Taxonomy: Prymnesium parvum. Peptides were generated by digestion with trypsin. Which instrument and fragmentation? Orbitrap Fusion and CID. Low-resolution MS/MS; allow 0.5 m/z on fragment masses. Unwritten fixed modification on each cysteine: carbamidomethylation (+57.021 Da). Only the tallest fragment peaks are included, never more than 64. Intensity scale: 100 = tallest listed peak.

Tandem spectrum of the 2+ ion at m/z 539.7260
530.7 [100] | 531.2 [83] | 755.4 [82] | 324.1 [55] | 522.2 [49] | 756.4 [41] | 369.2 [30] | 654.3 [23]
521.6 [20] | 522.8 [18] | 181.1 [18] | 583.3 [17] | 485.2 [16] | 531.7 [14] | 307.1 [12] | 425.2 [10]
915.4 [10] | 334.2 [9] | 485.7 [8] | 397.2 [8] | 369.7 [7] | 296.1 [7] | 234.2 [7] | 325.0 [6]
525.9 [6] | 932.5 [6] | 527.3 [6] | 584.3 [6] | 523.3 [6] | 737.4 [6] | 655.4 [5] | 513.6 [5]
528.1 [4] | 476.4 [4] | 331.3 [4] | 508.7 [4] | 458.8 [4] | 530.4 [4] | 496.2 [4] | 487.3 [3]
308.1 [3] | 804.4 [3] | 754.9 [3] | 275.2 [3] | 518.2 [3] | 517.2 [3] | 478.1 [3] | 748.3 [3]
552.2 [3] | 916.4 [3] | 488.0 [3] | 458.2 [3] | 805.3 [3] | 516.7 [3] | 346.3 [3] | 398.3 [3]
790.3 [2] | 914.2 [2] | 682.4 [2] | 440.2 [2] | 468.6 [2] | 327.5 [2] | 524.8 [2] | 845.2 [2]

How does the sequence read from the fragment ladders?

In neutral form, the 2+ precursor at m/z 539.7260 has a mass of 1077.437 Da.

The y series goes from the C-terminus, and its starting value is water plus a proton (19.018):
y2 234.2: +215.2 = a gap consistent with K/Q + S, or N + T
y 583.3: +349.1 = a gap consistent with W + Y
y 654.3: +71.0 = A
y 755.4: +101.1 = T
y 915.4: +160.0 = C(+57.02)
Remaining mass between the last y ion and MH+: 163.0 = Y

b fragments, read from the N-terminus, starting with one proton (1.007):
b2 324.1: +323.1 = a gap consistent with C(+57.02) + Y, or H + W
b3 425.2: +101.1 = T
b4 496.2: +71.0 = A
b 682.4: +186.2 = a gap consistent with W, or A + D, or E + G, or S + V
b 932.5: +250.1 = a gap consistent with H + L/I, or S + Y
(MH+ - H2O) less the final b ion: 127.9 = K/Q

Given the precursor mass, the b ion at 682.4 and the y ion at 234.2 break bonds that are 162.9 apart: Y
Given the precursor mass, the b ion at 932.5 and the y ion at 234.2 break bonds that are 87.2 apart: S

What the steps support is YCTA<gap 186.2>YS(K/Q); they leave the rest open.

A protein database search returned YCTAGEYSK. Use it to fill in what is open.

GE accounts for the 186.2 gap (calc. 186.064).
Total: 1077.444 Da calculated, 1077.437 Da from the precursor.

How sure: 99%
Fragment assignments:
* 530.7 = parent-H2O++
* 755.4 = y7
* 324.1 = b2
* 756.4 = y7 iso1
* 369.2 = y7-H2O++
* 654.3 = y6
* 583.3 = y5
* 307.1 = b2-NH3
* 425.2 = b3
* 915.4 = y8
* 296.1 = a2
* 234.2 = y2
* 932.5 = b8
* 584.3 = y5 iso1
* 737.4 = y7-H2O
* 655.4 = y6 iso1
* 496.2 = b4
* 916.4 = y8 iso1
* 458.2 = y8++
* 682.4 = b6